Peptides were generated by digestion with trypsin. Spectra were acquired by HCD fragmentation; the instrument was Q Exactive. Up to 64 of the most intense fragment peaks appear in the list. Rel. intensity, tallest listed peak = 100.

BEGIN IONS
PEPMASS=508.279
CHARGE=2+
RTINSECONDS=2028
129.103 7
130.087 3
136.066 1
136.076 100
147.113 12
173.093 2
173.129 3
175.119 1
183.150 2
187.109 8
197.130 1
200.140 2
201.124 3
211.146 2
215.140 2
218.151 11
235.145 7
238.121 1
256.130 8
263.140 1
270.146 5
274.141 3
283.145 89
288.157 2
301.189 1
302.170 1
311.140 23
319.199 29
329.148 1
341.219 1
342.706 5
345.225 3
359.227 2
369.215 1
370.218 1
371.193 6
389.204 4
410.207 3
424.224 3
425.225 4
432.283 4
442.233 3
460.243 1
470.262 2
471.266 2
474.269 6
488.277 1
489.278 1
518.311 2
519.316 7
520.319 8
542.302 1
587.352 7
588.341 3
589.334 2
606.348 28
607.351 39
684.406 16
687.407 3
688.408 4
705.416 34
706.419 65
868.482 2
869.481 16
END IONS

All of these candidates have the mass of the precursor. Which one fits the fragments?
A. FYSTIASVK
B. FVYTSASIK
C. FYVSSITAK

Candidate C.

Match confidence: very strong, 99%
Interpreted peaks:
- y1-H2O, 129.103
- y1-NH3, 130.087
- imm(Y), 136.076
- y1, 147.113
- internal TA, 173.093
- internal VS, 187.109
- internal IT-H2O, 197.130
- y2-H2O, 200.140
- y2-NH3, 201.124
- internal IT, 215.140
- y2, 218.151
- internal YV-CO, 235.145
- internal VSS-H2O, 256.130
- internal YV, 263.140
- internal SSI-H2O, 270.146
- internal VSS, 274.141
- a2, 283.145
- internal SSI, 288.157
- y3-H2O, 301.189
- y3-NH3, 302.170
- b2, 311.140
- y3, 319.199
- internal SSIT, 389.204
- b3, 410.207
- y4, 432.283
- y5, 519.316
- y6-H2O, 588.341
- y6, 606.348
- y7-H2O, 687.407
- y7, 705.416
- y8, 868.482